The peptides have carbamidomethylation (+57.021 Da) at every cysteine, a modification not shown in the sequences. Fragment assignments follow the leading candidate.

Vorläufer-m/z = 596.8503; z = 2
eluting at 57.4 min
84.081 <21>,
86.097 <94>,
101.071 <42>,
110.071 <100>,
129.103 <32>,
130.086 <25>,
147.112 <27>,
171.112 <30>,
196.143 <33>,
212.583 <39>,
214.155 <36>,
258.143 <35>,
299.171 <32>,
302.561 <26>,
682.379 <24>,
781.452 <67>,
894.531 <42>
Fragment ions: 86.097 is immonium L/I, 781.452 is y7, 101.071 is immonium Q, 894.531 is y8, 129.103 is y1-H2O, 299.171 is b3, 171.112 is b2, 147.112 is y1, 130.086 is y1-NH3, 682.379 is y6, 84.081 is immonium K-NH3
Peptide call: VAQIVTYGTIK
Confidence: high
Elemental formula: C55H93N13O16
Calculated monoisotopic mass: 1191.6863 Da
Observed mass: 1191.686 Da
Order not shown by the fragments: V1-A2, T6-I10

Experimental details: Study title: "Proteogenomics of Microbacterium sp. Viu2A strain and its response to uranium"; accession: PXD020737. The sample analysed here came from Microbacterium sp. Sample conditions: strain: Viu2A. Digestion of the proteins employed trypsin. Measured on Q Exactive HF.